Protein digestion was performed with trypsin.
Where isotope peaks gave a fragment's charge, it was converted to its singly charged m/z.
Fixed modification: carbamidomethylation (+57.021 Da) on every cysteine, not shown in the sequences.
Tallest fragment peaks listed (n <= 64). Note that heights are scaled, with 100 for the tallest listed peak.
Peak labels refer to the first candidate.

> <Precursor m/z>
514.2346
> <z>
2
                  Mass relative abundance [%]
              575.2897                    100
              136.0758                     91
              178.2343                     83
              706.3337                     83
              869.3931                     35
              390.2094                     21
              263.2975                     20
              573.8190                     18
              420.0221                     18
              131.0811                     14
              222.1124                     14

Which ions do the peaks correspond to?
ion	m/z
y(3) +SQR	390.21
y(5) +NA	575.29
y(6) +M	706.33
y(7) +Y	869.39
a(2)	131.08
imm(Y)	136.08

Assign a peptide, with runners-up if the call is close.
SAYMNASQR
Assignment confidence: firm, 99%

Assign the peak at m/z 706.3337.
It is y(6) at m/z 706.3337: the last 6 residues (MNASQR), charge 1+.

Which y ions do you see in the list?
y3, y5, y6 and y7.